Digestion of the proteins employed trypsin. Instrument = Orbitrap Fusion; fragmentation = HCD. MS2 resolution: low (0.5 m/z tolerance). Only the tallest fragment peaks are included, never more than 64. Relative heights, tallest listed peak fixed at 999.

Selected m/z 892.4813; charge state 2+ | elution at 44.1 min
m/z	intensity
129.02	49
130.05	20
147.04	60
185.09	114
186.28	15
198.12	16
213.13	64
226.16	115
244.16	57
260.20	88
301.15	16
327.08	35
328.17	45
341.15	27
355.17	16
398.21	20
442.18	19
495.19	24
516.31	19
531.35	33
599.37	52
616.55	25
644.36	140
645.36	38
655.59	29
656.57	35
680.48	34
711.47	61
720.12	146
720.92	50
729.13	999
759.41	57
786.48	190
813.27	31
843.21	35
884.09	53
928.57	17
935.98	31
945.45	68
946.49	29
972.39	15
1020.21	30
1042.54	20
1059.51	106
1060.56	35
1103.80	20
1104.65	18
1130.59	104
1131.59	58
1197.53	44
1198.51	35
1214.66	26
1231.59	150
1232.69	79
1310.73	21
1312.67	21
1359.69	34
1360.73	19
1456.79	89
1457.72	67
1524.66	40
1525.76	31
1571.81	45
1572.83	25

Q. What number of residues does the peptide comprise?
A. 16 amino acid residues.

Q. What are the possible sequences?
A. VIDPQTANSVDLRDIK
Confidence: 99%
Other contenders: nothing close

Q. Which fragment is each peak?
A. 729.13 [y(13)²⁺]; 786.48 [y(14)²⁺]; 1231.59 [y(11)]; 720.12 [y(13)-H2O²⁺]; 644.36 [y(5)]; 185.09 [a(2)]; 1059.51 [y(9)]; 1130.59 [y(10)]; 1456.79 [y(13)]; 260.20 [y(2)]; 1232.69 [y(11) M+1]; 945.45 [y(8)]; 1457.72 [y(13) M+1]; 213.13 [b(2)]; 147.04 [y(1)]; 1131.59 [y(10) M+1]; 759.41 [y(6)]; 129.02 [y(1)-H2O]; 1571.81 [y(14)]; 328.17 [b(3)]; 1524.66 [b(14)]; 645.36 [y(5) M+1]; 1060.56 [y(9) M+1]; 1359.69 [y(12)]; 680.48 [y(12)²⁺]; 531.35 [y(4)]; 1525.76 [b(14) M+1]; 946.49 [y(8) M+1]; 1214.66 [y(11)-NH3]; 616.55 [y(11)²⁺]; 1572.83 [y(14) M+1]; 1042.54 [y(9)-NH3]; 1360.73 [y(12) M+1]